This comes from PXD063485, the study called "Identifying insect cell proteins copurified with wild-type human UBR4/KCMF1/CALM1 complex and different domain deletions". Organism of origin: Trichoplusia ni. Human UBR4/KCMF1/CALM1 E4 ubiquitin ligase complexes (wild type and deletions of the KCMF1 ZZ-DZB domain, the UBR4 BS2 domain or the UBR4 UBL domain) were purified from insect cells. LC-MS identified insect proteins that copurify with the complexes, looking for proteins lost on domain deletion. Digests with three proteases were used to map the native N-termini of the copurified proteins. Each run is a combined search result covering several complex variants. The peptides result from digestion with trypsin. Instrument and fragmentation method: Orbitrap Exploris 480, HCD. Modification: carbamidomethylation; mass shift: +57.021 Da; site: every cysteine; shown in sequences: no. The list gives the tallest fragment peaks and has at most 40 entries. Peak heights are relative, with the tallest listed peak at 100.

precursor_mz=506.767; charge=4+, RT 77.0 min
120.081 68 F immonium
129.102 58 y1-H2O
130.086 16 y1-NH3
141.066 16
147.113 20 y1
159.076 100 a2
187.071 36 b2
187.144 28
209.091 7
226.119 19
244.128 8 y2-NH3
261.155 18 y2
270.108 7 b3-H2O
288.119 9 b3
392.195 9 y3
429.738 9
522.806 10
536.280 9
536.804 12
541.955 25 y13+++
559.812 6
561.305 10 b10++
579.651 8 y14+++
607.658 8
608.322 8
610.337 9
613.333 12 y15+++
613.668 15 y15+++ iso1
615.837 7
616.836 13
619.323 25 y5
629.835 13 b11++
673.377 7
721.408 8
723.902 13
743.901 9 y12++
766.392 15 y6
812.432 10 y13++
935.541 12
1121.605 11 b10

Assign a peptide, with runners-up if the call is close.
DATLHSRLLNHFLNMNK, very strong, 99%

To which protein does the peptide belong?
E3 SUMO-protein ligase RanBP2-like (LOC113492734, A0A7E5VD10), residues 164 to 180.

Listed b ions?
b2, b3, b10 and b11.

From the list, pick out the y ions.
y1, y2, y3, y5, y6, y12, y13, y14 and y15.